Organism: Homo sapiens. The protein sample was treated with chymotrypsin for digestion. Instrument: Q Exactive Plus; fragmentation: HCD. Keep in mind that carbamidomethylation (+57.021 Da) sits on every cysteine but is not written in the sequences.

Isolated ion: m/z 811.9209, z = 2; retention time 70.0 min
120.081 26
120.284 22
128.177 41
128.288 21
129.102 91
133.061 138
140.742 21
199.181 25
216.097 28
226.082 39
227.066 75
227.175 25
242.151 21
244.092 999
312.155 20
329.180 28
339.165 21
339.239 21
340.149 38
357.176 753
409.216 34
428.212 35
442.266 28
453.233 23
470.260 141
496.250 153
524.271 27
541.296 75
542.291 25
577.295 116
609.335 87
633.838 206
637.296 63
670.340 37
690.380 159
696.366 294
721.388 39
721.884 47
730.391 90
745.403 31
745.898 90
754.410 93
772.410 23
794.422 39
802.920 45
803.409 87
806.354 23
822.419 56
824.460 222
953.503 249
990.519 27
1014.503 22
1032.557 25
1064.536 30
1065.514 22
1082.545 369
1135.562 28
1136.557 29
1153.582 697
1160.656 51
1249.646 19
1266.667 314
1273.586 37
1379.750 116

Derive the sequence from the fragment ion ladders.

The precursor m/z of 811.9209 at charge 2+ translates to a neutral mass of 1621.827 Da.

Start at 19.018 (water plus a proton) and follow the y series from the C-terminus:
y ion 409.216: +390.198 = an unassigned stretch
y ion 496.250: +87.034 = S
y ion 609.335: +113.085 = L/I
y ion 696.366: +87.031 = S
y ion 824.460: +128.094 = K
y ion 953.503: +129.043 = E
y ion 1082.545: +129.042 = E
y ion 1153.582: +71.037 = A
y ion 1266.667: +113.085 = L/I
y ion 1379.750: +113.083 = L/I
The last y ion falls 243.08 short of MH+, which corresponds to a gap that fits D + Q, or E + N, or G + W (order open)

b series, N-terminal residue first, counted from a proton (1.007):
b2 244.092: +243.085 = a gap that fits D + Q, or E + N, or G + W (order open)
b3 357.176: +113.084 = L/I
b4 470.260: +113.084 = L/I
b5 541.296: +71.036 = A
b6 670.340: +129.044 = E
b ion 1014.503: +344.163 = an unassigned stretch

Partial sequence: {243.085}LLAEEKSLS{390.198}. Mass does not tell L from I, so L stands for either.

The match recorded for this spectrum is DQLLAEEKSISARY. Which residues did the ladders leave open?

Gap 243.085 -> DQ (243.086)
Gap 390.198 -> ARY (390.202)
Calculated mass 1621.831 Da; observed 1621.827 Da.

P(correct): 0.99
Fragment matches:
int LL-CO 199.181
a2 216.097
b2-H2O 226.082
b2-NH3 227.066
int LL 227.175
int QL 242.151
b2 244.092
a3 329.180
b3-H2O 339.165
b3-NH3 340.149
b3 357.176
y3 409.216
a4 442.266
b4-NH3 453.233
b4 470.260
y4 496.250
b5-NH3 524.271
b5 541.296
y10(2+) 577.295
y5 609.335
y11(2+) 633.838
b6 670.340
y12(2+) 690.380
y6 696.366
b13(2+) 721.388
b13(2+) 13C 721.884
y13-H2O(2+) 745.403
y13-NH3(2+) 745.898
y13(2+) 754.410
precursor-H2O(2+) 802.920
precursor-NH3(2+) 803.409
y7 824.460
y8 953.503
b9 1014.503
y9-H2O 1064.536
y9-NH3 1065.514
y9 1082.545
y10-H2O 1135.562
y10-NH3 1136.557
y10 1153.582
y11-NH3 1249.646
y11 1266.667
y12 1379.750